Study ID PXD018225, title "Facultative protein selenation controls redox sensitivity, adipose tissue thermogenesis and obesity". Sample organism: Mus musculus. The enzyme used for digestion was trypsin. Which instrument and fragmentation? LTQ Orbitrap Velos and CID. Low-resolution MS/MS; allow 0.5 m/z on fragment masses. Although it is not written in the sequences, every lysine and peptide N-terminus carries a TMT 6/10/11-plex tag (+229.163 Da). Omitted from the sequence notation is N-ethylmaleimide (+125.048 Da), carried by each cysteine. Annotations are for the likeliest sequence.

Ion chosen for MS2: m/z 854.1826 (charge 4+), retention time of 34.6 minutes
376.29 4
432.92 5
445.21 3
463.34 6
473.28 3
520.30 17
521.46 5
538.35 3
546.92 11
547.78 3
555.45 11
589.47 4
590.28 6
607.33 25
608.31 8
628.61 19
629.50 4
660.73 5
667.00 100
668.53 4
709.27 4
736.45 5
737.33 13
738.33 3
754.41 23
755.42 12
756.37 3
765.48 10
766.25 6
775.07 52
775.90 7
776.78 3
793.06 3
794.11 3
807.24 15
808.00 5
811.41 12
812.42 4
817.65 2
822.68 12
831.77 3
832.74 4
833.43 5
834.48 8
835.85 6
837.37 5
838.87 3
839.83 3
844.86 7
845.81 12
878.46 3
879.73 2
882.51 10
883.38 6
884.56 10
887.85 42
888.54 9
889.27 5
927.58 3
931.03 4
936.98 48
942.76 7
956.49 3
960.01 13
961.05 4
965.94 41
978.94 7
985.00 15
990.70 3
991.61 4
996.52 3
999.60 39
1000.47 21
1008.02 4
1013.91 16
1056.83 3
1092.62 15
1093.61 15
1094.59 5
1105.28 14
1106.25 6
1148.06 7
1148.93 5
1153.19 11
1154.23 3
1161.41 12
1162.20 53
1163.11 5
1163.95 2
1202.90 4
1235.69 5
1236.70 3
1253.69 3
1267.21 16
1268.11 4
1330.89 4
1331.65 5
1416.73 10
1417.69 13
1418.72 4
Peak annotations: y1 +K at 376.29; y2 +S at 463.34; y3 +G at 520.30; y4 +S at 607.33; y5 +F at 754.41; y6 +Q at 882.51; y8 +PI at 1092.62; y8^2+ at 546.92; y11 +PNL at 1416.73; y18^2+ at 1153.19; b9^2+ at 555.45; b14^2+ at 884.56; b15^3+ +D at 628.61; b16^2+ +D at 999.60; b16^3+ at 667.00; b18^2+ +PN at 1105.28; b19^2+ +L at 1161.41; b19^3+ at 775.07; b20^3+ +P at 807.24; b22^3+ +IQ at 887.85; b24^3+ +FS at 965.94; y5-18 at 736.45; y5-17 or b18^3+ at 737.33; y3 13C at 521.46; y4 13C at 608.31; y5 13C at 755.42; y6 13C at 883.38
Candidate peptides:
  GRSPAQPADREEEDDDPNLPIQFSGSK [99%]
Modifications: only the fixed ones
Formula: C139[13C]8H231N39[15N]2O52
Precursor mass error: +3.3 ppm
Bonds covered: 13 of 26
Protein's organism: Mus musculus
Measured neutral mass: 3412.701 Da
Residues the ladder does not order: G1-D9, R10-D14, P17-N18